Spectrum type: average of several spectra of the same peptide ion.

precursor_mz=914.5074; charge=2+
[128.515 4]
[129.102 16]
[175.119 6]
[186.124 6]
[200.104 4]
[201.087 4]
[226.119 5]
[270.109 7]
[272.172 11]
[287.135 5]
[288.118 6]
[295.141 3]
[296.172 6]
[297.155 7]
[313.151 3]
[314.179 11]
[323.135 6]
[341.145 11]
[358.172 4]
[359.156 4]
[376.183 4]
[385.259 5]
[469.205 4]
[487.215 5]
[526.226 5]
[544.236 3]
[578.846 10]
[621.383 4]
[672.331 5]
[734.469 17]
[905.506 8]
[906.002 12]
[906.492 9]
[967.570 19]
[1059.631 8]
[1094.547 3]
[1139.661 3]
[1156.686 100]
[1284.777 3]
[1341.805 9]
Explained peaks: y1 = 175.119 | y2 = 272.172 | y3 = 385.259 | y5 = 621.383 | y6 = 734.469 | y9 = 1059.631 | y10 = 1156.686 | y10(2+) = 578.846 | y11 = 1284.777 | y12 = 1341.805 | b2 = 201.087 | b3 = 288.118 | b4 = 359.156 | b5 = 487.215 | b6 = 544.236 | b7 = 672.331 | b11 = 1094.547 | y10-NH3 = 1139.661 | b3-H2O = 270.109 | b4-H2O = 341.145 | b5-H2O = 469.205 | b6-H2O = 526.226 | parent-H2O(2+) = 905.506 | parent-NH3(2+) = 906.002 | int GK = 186.124 | int AQ = 200.104 | int SAQ = 287.135 | int QGK = 314.179 | int ASAQ = 358.172 | parent-NH3(2+) 13C = 906.492
Best candidate: EASAQGKPPLDIHVLPR
Est. probability: 99%
Chemical formula: C81H134N24O24
Theoretical neutral mass: 1827.0003 Da
Intensity explained: 80%
Protein match: Protein FdhE (fdhE, P13024)
Protein's organism: Escherichia coli

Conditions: Sample from Escherichia coli. These are HCD spectra.